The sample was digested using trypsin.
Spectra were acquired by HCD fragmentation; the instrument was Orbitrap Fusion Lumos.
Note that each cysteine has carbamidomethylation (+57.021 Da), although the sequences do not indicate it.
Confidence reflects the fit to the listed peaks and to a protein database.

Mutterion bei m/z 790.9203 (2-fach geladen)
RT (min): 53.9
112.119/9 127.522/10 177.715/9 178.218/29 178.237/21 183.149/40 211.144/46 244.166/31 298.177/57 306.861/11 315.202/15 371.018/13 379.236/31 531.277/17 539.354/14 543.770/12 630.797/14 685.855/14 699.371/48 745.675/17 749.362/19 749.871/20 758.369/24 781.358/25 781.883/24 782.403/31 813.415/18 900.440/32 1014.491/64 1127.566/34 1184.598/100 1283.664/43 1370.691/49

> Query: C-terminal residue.
K, lysine.

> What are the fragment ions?
244.166 is y2 +PK, 315.202 is y3 +A, 531.277 is y5 +SE, 699.371 is y7 +PA, 813.415 is y8 +N, 900.440 is y9 +S, 1014.491 is y10 +N, 1127.566 is y11 +L, 1184.598 is y12 +G, 1283.664 is y13 +V, 1370.691 is y14 +S, 685.855 is y14 2+, 211.144 is b2 +PL, 298.177 is b3 +S, 379.236 is b4-H2O, 183.149 is a2, 782.403 is precursor-NH3 2+

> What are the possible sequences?
PLSVGLNSNPASEAPK (prob. 0.99)

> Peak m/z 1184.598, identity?
The m/z 1184.598 peak is y12, meaning the last 12 residues (GLNSNPASEAPK), charge 1+.

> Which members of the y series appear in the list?
y2, y3, y5, y7, y8, y9, y10, y11, y12, y13 and y14.